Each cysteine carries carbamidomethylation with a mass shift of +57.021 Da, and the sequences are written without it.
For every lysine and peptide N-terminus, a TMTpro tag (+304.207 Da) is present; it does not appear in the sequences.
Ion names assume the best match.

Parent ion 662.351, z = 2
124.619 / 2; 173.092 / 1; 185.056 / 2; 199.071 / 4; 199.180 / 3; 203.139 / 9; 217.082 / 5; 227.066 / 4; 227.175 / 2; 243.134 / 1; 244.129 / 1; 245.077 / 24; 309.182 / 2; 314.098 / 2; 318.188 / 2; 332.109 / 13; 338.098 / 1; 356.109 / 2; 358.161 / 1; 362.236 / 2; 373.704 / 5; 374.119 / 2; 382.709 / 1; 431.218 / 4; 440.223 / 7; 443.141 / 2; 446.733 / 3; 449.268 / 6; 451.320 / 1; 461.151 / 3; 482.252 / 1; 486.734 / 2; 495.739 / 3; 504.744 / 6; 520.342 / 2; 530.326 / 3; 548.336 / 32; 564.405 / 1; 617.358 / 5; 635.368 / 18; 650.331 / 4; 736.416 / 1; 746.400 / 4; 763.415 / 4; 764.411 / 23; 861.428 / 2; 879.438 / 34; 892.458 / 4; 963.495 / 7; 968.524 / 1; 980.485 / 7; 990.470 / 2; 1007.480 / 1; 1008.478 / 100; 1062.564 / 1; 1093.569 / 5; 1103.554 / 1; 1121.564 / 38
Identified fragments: 203.14 [y2], 362.24 [b1], 449.27 [b2], 548.34 [b3], 635.37 [b4], 764.41 [b5], 879.44 [b6], 1008.48 [b7], 1121.56 [b8], 530.33 [b3-H2O], 617.36 [b4-H2O], 746.40 [b5-H2O], 861.43 [b6-H2O], 990.47 [b7-H2O], 1103.55 [b8-H2O], 520.34 [a3], 736.42 [a5], 980.49 [a7], 1093.57 [a8], 199.07 [internal-SE-H2O], 199.18 [internal-LI-CO], 217.08 [internal-SE], 227.07 [internal-ED-H2O], 227.18 [internal-LI], 243.13 [internal-EL], 245.08 [internal-ED], 314.10 [internal-SED-H2O], 332.11 [internal-SED], 356.11 [internal-EDE-H2O], 358.16 [internal-DEL], 374.12 [internal-EDE], 461.15 [internal-SEDE]
Peptide: GSVSEDELIA [secure]
Modifications: only the fixed ones
Chemical formula: C50[13C]7H95N11[15N]2O22
Monoisotopic mass: 1322.6890 Da
Intensity explained: 84%
Species: Mus musculus
Precursor neutral mass: 1322.687 Da
Termini: one end was not made by the enzyme
Order not fixed by the main ion series: I9-A10

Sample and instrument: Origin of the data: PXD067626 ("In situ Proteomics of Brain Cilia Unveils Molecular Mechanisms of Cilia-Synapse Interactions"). Sample origin: Mus musculus. Recorded for this sample: extract: streptavidin-enriched biotinylated proteins; fraction: fraction 1. The proteins were cleaved with trypsin. Peptides were fragmented with HCD.